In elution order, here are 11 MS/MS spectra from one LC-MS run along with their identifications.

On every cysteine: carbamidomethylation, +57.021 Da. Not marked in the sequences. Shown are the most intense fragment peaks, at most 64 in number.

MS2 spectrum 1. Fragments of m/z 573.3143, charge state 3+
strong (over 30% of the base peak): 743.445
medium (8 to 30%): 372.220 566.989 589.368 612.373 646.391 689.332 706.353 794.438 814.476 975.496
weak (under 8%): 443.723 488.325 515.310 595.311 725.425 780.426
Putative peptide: VKNSYNPTAPGTVITR (0.90)
Calculated mass: 1716.9159 Da
Identified fragments: [(488.325, "y4"), (589.368, "y5"), (646.391, "y6"), (743.445, "y7"), (372.220, "y7(2+)"), (814.476, "y8"), (706.353, "b6"), (975.496, "b9"), (725.425, "y7-18"), (689.332, "b6-17"), (443.723, "b8-18(2+)")]

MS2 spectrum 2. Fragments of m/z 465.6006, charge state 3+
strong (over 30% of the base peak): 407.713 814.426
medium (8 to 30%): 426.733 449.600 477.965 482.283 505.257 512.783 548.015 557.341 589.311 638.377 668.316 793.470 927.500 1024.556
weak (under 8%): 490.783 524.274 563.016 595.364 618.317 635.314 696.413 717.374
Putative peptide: TGLVPLPQHAAYK (0.90)
Calculated mass: 1393.7718 Da
Identified fragments: [(589.311, "y5"), (717.374, "y6"), (814.426, "y7"), (407.713, "y7(2+)"), (927.500, "y8"), (1024.556, "y9"), (512.783, "y9(2+)"), (668.316, "internal-PQHAAY")]

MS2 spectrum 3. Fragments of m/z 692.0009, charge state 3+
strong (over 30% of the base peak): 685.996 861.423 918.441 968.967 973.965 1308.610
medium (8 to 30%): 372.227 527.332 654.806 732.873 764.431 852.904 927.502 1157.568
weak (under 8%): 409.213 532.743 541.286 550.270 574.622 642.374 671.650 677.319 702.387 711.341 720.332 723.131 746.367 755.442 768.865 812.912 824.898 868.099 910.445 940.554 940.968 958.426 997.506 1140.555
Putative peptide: HTNPCGVASRDDILEAYR (0.90)
Calculated mass: 2072.9698 Da
Identified fragments: [(409.213, "y3"), (764.431, "y6"), (732.873, "y13(2+)"), (861.423, "y15(2+)"), (918.441, "y16(2+)"), (968.967, "y17(2+)"), (768.865, "b14(2+)"), (852.904, "y15-17(2+)"), (685.996, "precursor-18(3+)")]

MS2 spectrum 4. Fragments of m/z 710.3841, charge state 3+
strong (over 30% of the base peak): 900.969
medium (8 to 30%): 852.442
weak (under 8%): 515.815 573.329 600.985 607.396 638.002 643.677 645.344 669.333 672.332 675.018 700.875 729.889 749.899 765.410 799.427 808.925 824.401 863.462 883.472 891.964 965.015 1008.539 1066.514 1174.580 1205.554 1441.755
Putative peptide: ISKPSSAPSEDRIFASPLAR (0.90)
Calculated mass: 2128.1277 Da
Identified fragments: [(515.815, "y9(2+)"), (573.329, "y10(2+)"), (729.889, "y13(2+)"), (765.410, "y14(2+)"), (808.925, "y15(2+)"), (852.442, "y16(2+)"), (900.969, "y17(2+)"), (600.985, "y17(3+)"), (965.015, "y18(2+)"), (643.677, "y18(3+)"), (1008.539, "y19(2+)"), (1441.755, "y13-17"), (891.964, "y17-18(2+)")]

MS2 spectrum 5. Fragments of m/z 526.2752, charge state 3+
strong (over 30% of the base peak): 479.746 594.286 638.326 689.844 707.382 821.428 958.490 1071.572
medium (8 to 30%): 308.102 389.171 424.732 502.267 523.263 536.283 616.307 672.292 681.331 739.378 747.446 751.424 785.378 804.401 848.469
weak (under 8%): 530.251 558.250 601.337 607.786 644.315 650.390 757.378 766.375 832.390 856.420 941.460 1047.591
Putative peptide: VVFCIHNIAYQGR (0.99)
Calculated mass: 1575.7980 Da
Identified fragments: [(523.263, "y4"), (707.382, "y6"), (821.428, "y7"), (958.490, "y8"), (479.746, "y8(2+)"), (1071.572, "y9"), (536.283, "y9(2+)"), (616.307, "y10(2+)"), (689.844, "y11(2+)"), (739.378, "y12(2+)"), (804.401, "y7-17"), (941.460, "y8-17"), (607.786, "y10-17(2+)"), (681.331, "y11-17(2+)"), (558.250, "internal-FCIH")]

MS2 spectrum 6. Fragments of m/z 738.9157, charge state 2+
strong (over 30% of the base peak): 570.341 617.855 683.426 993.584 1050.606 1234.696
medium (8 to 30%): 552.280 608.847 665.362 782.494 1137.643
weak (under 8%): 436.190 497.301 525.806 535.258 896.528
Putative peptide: LEPSGPNVLPLNAR (0.99)
Calculated mass: 1475.8096 Da
Identified fragments: [(570.341, "y5"), (683.426, "y6"), (782.494, "y7"), (896.528, "y8"), (993.584, "y9"), (497.301, "y9(2+)"), (1050.606, "y10"), (525.806, "y10(2+)"), (1137.643, "y11"), (1234.696, "y12"), (617.855, "y12(2+)"), (608.847, "y12-18(2+)"), (552.280, "internal-PSGPNV")]

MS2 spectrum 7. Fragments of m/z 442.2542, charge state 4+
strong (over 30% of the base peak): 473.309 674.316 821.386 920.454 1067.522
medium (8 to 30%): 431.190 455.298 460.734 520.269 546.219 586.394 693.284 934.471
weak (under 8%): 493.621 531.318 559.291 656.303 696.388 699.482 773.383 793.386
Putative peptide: FVKPAFDDFILPTKK (0.90)
Calculated mass: 1764.9814 Da
Identified fragments: [(473.309, "y4"), (586.394, "y5"), (699.482, "y6"), (696.388, "y12(2+)"), (920.454, "b8"), (460.734, "b8(2+)"), (1067.522, "b9"), (455.298, "y4-18"), (546.219, "internal-PAFDD")]

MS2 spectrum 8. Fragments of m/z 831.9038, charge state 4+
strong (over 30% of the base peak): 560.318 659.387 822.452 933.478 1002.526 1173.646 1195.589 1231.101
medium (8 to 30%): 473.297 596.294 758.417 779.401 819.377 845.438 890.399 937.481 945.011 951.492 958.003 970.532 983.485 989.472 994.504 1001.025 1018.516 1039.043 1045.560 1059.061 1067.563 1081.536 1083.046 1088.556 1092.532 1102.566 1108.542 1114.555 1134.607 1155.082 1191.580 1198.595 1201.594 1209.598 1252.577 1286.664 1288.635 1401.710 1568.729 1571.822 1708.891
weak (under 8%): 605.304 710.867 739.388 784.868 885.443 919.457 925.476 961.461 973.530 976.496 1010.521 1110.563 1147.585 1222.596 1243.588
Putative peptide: GMVDSVFQAPMGTGTHHAVLSSYEYVSQGLR (0.90)
Calculated mass: 3323.5703 Da
Identified fragments: [(560.318, "y5"), (659.387, "y6"), (822.452, "y7"), (951.492, "y8"), (1114.555, "y9"), (1201.594, "y10"), (1288.635, "y11"), (1401.710, "y12"), (1571.822, "y14"), (1708.891, "y15"), (1081.536, "y20(2+)"), (1195.589, "y22(2+)"), (1231.101, "y23(2+)"), (933.478, "y8-18"), (1222.596, "y23-17(2+)"), (1243.588, "b24-17(2+)")]

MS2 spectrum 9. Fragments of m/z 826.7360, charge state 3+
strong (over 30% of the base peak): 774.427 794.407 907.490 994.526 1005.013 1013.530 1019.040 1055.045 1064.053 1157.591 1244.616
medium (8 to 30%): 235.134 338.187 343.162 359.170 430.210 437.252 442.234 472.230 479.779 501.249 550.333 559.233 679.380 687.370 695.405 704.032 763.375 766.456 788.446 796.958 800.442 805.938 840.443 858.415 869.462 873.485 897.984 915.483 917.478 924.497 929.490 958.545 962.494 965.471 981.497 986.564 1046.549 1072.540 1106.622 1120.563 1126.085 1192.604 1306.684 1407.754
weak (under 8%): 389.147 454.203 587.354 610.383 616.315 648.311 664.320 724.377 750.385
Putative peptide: YVPFNAAPGSTESYSLDEIVYR (0.90)
Calculated mass: 2477.1751 Da
Identified fragments: [(338.187, "y2"), (437.252, "y3"), (550.333, "y4"), (679.380, "y5"), (794.407, "y6"), (907.490, "y7"), (994.526, "y8"), (1157.591, "y9"), (1244.616, "y10"), (858.415, "y15(2+)"), (763.375, "b7"), (343.162, "internal-PGST"), (359.170, "internal-PFN"), (430.210, "internal-PFNA"), (501.249, "internal-PFNAA")]

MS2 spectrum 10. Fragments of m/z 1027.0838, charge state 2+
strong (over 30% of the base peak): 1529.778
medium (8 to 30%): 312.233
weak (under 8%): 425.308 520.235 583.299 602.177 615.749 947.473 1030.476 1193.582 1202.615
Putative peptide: VIVLVPTAELASQVLANCR (0.90)
Calculated mass: 2052.1401 Da
Identified fragments: [(520.235, "y4"), (947.473, "y8"), (1529.778, "y14"), (312.233, "b3"), (425.308, "b4")]

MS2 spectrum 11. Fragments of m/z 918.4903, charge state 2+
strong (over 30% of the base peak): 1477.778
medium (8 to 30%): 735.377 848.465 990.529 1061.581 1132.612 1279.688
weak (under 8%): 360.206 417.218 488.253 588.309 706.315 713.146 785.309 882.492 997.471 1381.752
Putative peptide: GSLTPTFAAAALFIDNAR (0.90)
Calculated mass: 1834.9577 Da
Identified fragments: [(588.309, "y5"), (735.377, "y6"), (848.465, "y7"), (990.529, "y9"), (1061.581, "y10"), (1132.612, "y11"), (1279.688, "y12"), (1477.778, "y14"), (488.253, "internal-PTFAA")]

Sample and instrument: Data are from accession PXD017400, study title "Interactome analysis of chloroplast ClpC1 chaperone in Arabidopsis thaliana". Species sampled: Arabidopsis thaliana. The sample: material: rosette leaf, StrepTactin affinity eluate. The proteins were cleaved with trypsin. Measured on Q Exactive.